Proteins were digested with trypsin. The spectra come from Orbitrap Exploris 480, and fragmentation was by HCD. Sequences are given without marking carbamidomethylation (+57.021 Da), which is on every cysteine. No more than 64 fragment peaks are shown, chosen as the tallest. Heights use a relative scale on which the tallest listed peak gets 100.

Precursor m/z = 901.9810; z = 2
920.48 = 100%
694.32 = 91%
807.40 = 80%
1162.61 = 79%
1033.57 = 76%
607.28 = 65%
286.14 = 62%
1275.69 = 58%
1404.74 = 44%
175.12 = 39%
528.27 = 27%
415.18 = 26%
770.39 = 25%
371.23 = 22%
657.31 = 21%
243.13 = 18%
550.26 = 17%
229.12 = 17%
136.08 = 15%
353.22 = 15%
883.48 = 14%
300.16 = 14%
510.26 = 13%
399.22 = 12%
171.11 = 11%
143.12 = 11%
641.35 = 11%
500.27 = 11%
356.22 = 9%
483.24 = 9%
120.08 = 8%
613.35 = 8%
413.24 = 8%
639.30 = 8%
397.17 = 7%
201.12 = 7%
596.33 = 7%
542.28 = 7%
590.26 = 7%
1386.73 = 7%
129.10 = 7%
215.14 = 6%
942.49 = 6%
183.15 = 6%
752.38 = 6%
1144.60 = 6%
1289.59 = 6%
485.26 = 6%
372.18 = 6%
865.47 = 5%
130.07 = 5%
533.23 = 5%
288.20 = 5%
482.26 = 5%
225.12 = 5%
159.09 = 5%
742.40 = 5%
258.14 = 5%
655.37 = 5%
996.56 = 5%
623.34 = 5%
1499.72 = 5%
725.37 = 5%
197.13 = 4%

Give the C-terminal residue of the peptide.
R, that is, arginine.

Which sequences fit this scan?
LDGLELEILLSGPYDR [99%]

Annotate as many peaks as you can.
Imm-Y 136.08
GL-CO internal 143.12
GL internal 171.11
y1+ 175.12
a2+ 201.12
LE-CO internal 215.14
LE-H2O internal 225.12
b2+ 229.12
LE internal 243.13
a3+ 258.14
b3+ 286.14
GLE internal 300.16
LEL internal 356.22
a4+ 371.23
ELE internal 372.18
b4+ 399.22
GLEL internal 413.24
DGLE internal 415.18
LELE internal 485.26
a5+ 500.27
b5-H2O+ 510.26
b5+ 528.27
y4-NH3+ 533.23
y4+ 550.26
y5-NH3+ 590.26
y5+ 607.28
a6+ 613.35
b6-H2O+ 623.34
b6+ 641.35
y6+ 694.32
a7+ 742.40
b7-H2O+ 752.38
b7+ 770.39
y7+ 807.40
b8-H2O+ 865.47
b8+ 883.48
y8+ 920.48
b9+ 996.56
y9+ 1033.57
y10-H2O+ 1144.60
y10+ 1162.61
y11+ 1275.69
y12-H2O+ 1386.73
y12+ 1404.74

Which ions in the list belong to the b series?
b2, b3, b4, b5, b6, b7, b8 and b9.

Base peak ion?
m/z 920.48 is y8+: the last 8 residues (LLSGPYDR), charge 1+.

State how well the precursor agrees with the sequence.
The deviation from the calculated m/z of 901.9804 is +0.7 ppm.